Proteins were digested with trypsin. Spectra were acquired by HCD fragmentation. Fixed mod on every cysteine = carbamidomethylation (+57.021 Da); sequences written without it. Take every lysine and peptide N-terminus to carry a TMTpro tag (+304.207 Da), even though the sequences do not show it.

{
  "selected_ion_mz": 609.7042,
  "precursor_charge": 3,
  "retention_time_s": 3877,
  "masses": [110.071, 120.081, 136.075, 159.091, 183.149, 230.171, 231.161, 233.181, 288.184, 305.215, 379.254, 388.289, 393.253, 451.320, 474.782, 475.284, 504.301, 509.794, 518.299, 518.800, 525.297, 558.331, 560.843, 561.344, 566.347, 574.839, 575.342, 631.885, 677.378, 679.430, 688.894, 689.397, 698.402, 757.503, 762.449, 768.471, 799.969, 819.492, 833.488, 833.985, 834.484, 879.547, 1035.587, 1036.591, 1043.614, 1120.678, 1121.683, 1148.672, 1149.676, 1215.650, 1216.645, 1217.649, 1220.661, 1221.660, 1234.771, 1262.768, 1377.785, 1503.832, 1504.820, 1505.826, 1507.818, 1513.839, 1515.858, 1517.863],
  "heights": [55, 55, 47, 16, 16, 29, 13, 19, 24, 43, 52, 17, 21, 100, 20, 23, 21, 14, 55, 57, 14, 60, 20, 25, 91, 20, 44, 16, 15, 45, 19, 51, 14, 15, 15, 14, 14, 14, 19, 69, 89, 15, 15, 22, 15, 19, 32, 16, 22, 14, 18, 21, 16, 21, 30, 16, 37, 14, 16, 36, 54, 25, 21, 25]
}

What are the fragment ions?
136.075 immonium Y; 231.161 b(1)^2; 288.184 b(2)^2; 305.215 whole tag; 393.253 b(4)^2; 451.320 y(1); 474.782 b(5)^2; 475.284 b(5)^2+i; 518.299 b(6)^2; 518.800 b(6)^2+i; 558.331 b(2)-17; 566.347 y(2); 574.839 b(7)^2; 679.430 y(3); 688.894 b(9)^2; 768.471 b(4)-17; 879.547 y(5); 1035.587 b(6); 1120.678 a(7); 1148.672 b(7); 1149.676 b(7)+i

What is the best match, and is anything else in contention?
RNPIYSLIDK
Match confidence: high, 99%